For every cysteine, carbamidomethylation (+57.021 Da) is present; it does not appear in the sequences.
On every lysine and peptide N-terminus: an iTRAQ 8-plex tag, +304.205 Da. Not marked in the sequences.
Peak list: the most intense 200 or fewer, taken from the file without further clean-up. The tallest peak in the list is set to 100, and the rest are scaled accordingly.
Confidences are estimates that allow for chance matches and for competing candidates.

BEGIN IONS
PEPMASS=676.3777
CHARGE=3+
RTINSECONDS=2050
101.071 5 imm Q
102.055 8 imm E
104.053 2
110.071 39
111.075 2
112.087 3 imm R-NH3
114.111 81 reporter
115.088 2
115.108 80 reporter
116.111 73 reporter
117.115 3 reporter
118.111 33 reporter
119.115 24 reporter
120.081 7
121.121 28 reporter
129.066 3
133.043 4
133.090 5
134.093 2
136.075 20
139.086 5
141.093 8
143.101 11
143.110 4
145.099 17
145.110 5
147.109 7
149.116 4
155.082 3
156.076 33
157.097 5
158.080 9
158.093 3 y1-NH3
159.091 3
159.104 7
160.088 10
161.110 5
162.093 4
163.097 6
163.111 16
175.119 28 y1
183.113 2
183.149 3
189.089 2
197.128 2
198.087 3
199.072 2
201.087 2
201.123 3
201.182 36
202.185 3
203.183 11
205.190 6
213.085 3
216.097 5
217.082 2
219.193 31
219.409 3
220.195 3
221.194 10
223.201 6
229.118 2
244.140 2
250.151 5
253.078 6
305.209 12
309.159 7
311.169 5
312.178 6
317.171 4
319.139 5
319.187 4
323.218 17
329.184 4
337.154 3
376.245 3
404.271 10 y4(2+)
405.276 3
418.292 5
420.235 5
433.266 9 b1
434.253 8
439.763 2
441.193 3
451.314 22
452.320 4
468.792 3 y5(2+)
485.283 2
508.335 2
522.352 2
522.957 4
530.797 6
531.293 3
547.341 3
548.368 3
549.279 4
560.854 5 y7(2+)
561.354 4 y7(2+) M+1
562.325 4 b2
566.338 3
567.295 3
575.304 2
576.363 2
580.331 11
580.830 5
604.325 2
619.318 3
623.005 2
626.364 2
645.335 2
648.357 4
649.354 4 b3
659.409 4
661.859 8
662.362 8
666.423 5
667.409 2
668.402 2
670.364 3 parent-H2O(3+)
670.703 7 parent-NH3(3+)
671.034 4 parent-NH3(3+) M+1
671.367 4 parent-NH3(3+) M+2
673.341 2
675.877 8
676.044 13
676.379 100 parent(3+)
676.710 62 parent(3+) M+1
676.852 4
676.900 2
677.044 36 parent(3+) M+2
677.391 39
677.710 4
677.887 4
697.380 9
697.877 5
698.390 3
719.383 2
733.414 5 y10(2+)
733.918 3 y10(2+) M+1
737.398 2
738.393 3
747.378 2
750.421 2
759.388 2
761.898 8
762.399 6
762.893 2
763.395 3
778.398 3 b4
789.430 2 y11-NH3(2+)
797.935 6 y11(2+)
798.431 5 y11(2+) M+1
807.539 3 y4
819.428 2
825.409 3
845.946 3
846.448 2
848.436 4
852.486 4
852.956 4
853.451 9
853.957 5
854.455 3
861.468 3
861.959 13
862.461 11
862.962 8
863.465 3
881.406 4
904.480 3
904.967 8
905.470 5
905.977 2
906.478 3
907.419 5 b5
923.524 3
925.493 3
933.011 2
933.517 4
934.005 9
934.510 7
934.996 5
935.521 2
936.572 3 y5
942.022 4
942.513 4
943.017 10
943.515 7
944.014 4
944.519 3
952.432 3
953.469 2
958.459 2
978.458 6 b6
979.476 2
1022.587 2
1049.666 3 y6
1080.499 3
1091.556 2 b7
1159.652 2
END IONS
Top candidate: QESEEAIESLKR [90%]
Modified residues: only the fixed ones | Formula: C72[13C]14H147N23[15N]2O30 | Monoisotopic mass: 2026.1156 Da | Matched intensity: 42% | Bond coverage: 9 of 11 | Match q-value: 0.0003 | Source protein: Putative GRIP1-associated protein 1-like (C7M84_023546, A0A3R7QYE0) | Position in protein: 292-303 | Taxon: Penaeus vannamei | Observed mass: 2026.111 Da

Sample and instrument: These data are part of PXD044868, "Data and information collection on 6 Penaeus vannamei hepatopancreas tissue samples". Sample organism: Penaeus vannamei. The protease here was trypsin. These spectra were measured on Q Exactive HF.